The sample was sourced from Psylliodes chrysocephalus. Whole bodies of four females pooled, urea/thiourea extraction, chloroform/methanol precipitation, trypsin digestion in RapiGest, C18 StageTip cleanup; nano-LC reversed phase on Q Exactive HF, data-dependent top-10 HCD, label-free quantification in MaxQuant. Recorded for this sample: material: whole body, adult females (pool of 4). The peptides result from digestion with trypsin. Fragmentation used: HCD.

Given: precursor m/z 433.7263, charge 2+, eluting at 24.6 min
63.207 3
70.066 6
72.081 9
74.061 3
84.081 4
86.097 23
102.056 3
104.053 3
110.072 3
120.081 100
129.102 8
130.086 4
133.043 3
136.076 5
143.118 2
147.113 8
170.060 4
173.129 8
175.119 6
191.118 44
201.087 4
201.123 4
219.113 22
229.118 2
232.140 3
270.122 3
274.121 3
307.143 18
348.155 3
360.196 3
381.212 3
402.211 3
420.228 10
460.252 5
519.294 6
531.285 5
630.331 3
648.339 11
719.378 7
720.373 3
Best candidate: FAEVLC[Carbamidomethyl]K (almost certain)
PTMs: carbamidomethylation on C6
Chemical formula: C39H63N9O11S
Precursor error: +1.5 ppm
Cleavages seen: 6 of 6
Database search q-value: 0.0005
From protein: Amidophosphoribosyltransferase (PSYICH_LOCUS7445, A0A9P0G812)
Position in protein: 378-384
Taxon: Psylliodes chrysocephalus
Precursor neutral mass: 865.438 Da
Residues the ladder does not order: none
Fragment ions: 72.081 = Imm-V, 84.081 = Imm-K-NH3, 86.097 = Imm-L/I, 102.056 = Imm-E, 120.081 = Imm-F, 129.102 = y1-H2O, 130.086 = y1-NH3, 133.043 = Imm-C(cam), 147.113 = y1, 191.118 = a2, 201.087 = internal AE, 201.123 = internal EV-CO, 219.113 = b2, 229.118 = internal EV, 274.121 = internal LC[Carbamidomethyl], 307.143 = y2, 348.155 = b3, 360.196 = y6²⁺, 420.228 = y3, 519.294 = y4, 630.331 = y5-H2O, 648.339 = y5, 719.378 = y6